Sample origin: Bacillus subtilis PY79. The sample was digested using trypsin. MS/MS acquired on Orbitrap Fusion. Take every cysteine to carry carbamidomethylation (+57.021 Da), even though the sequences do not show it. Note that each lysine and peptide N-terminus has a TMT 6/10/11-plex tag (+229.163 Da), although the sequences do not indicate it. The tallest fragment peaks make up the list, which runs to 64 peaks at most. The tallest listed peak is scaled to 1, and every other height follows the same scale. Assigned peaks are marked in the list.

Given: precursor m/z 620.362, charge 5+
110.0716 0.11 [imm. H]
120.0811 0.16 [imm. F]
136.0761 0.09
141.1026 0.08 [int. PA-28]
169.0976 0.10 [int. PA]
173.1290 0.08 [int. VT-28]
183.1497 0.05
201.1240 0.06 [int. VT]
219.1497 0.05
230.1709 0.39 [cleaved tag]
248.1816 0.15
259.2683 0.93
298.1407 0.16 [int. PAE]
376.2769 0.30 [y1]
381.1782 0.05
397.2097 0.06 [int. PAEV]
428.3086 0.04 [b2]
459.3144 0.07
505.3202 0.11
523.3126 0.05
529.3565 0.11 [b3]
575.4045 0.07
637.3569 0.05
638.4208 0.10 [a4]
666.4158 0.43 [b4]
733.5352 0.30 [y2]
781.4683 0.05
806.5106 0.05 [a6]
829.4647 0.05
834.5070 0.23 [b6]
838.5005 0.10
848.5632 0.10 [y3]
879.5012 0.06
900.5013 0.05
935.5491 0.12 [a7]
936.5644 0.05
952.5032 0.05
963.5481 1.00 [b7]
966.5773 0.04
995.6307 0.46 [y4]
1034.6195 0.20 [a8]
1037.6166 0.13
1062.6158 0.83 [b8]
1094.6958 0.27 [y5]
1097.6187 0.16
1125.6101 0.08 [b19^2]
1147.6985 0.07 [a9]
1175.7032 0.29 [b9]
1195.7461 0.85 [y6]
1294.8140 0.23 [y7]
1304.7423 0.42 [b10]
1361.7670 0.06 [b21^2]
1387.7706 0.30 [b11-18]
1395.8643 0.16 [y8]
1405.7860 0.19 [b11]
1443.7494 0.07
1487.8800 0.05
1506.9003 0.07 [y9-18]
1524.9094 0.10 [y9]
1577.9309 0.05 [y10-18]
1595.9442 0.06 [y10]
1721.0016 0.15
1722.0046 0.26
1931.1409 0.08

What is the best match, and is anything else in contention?
VVTHPAEVLETPAETVTVFDKK [99%]

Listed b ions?
b2, b3, b4, b6, b7, b8, b9, b10, b11, b19 and b21.